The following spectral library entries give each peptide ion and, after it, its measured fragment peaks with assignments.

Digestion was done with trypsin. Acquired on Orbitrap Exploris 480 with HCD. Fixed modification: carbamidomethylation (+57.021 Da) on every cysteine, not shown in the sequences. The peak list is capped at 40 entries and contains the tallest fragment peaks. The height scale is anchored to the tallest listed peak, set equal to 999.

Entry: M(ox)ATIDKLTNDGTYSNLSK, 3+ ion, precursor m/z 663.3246
774.43/999
939.01/766
895.50/503
830.97/488
700.90/478
110.07/377
219.08/349 b2
191.08/347 a2
173.13/251
641.99/249 parent-CH4SO+++
1073.60/240
129.10/234 y1-H2O
885.45/228 y16++
312.15/227 int TID-H2O
654.34/225
201.12/220
869.44/220 y8
330.17/217 int TID
665.38/196
1187.64/184
1098.51/181 y10
252.11/180
711.37/175 y6
897.38/172
1112.47/168
1199.56/144 y11
120.08/140
886.48/140
778.38/132 y14++
529.27/131
136.08/131 Imm-Y
548.31/129 y5
234.15/128 y2
185.16/127
895.99/125
984.46/118 y9
183.11/116
102.05/108
155.08/106 b2-CH4SO
894.40/105
Certainty: firm

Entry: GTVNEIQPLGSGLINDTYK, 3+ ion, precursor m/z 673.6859
1067.54/999 y10
919.57/756
143.12/700
867.96/685
597.30/612
753.38/582 y6
171.11/439
183.15/406
640.29/392 y5
925.47/362
742.37/329 b7
710.38/320
923.48/315 y8
639.34/310 y12++
271.14/264
1277.67/257 y12
1076.60/251
726.37/248
579.30/230
819.43/230
286.14/207
578.97/203
1010.52/202 y9
963.51/201
311.17/189
892.48/178
846.48/177
101.07/175 Imm-Q
129.10/170 y1-H2O
329.18/170
244.09/168 int NE
240.13/167 b3-H2O
614.32/163 b6
411.22/161 y3
724.36/158 b7-H2O
357.18/152 int NEI
147.11/146 y1
501.23/144 b5
1137.59/138
172.07/137
Certainty: firm